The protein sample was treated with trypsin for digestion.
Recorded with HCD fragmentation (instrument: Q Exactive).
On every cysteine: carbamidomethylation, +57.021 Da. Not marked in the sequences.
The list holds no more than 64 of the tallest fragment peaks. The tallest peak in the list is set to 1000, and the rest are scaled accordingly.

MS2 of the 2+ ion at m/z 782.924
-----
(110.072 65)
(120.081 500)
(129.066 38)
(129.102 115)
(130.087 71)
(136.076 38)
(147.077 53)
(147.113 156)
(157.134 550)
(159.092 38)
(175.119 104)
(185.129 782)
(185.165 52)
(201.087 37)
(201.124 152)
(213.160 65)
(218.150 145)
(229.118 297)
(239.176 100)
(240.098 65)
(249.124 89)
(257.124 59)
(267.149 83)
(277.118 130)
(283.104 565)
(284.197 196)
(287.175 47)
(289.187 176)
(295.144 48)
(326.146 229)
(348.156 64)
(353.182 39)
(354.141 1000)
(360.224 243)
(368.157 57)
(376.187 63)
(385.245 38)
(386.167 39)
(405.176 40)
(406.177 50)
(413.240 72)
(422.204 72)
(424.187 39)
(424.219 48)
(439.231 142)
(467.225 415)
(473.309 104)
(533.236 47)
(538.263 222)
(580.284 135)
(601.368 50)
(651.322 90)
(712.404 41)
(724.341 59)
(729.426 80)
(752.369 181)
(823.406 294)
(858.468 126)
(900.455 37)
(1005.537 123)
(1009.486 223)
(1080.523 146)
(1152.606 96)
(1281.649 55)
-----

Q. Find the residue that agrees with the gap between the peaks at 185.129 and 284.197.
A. Observed 99.068, residue mass 99.068, matched to valine (V).

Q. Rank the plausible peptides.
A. ALVEFFEQQIAAAK - very high

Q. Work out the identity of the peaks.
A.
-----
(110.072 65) [n/a]
(120.081 500) [Imm-F]
(129.066 38) [n/a]
(129.102 115) [y1-18]
(130.087 71) [y1-17]
(136.076 38) [n/a]
(147.077 53) [n/a]
(147.113 156) [y1]
(157.134 550) [a2]
(159.092 38) [n/a]
(175.119 104) [n/a]
(185.129 782) [b2]
(185.165 52) [n/a]
(201.087 37) [n/a]
(201.124 152) [y2-17]
(213.160 65) [n/a]
(218.150 145) [y2]
(229.118 297) [n/a]
(239.176 100) [n/a]
(240.098 65) [n/a]
(249.124 89) [n/a]
(257.124 59) [n/a]
(267.149 83) [n/a]
(277.118 130) [n/a]
(283.104 565) [n/a]
(284.197 196) [b3]
(287.175 47) [n/a]
(289.187 176) [y3]
(295.144 48) [n/a]
(326.146 229) [n/a]
(348.156 64) [n/a]
(353.182 39) [n/a]
(354.141 1000) [n/a]
(360.224 243) [y4]
(368.157 57) [internal-EQQ-18]
(376.187 63) [internal-VEF]
(385.245 38) [a4]
(386.167 39) [internal-EQQ]
(405.176 40) [internal-FEQ]
(406.177 50) [internal-EFF-18]
(413.240 72) [b4]
(422.204 72) [n/a]
(424.187 39) [internal-EFF]
(424.219 48) [n/a]
(439.231 142) [n/a]
(467.225 415) [n/a]
(473.309 104) [y5]
(533.236 47) [internal-FEQQ]
(538.263 222) [n/a]
(580.284 135) [n/a]
(601.368 50) [y6]
(651.322 90) [n/a]
(712.404 41) [y7-17]
(724.341 59) [n/a]
(729.426 80) [y7]
(752.369 181) [n/a]
(823.406 294) [n/a]
(858.468 126) [y8]
(900.455 37) [n/a]
(1005.537 123) [y9]
(1009.486 223) [n/a]
(1080.523 146) [n/a]
(1152.606 96) [y10]
(1281.649 55) [y11]
-----

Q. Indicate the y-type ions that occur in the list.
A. y1, y2, y3, y4, y5, y6, y7, y8, y9, y10 and y11.

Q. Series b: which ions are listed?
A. b2, b3 and b4.

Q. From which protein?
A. Isocitrate dehydrogenase [NADP] (DYL72_13870, A0A289GBD0), residues 233 to 246 (other genes whose proteins hold it: 3).

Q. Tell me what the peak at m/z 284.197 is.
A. It is b3 at m/z 284.197: the first 3 residues (ALV), charge 1+.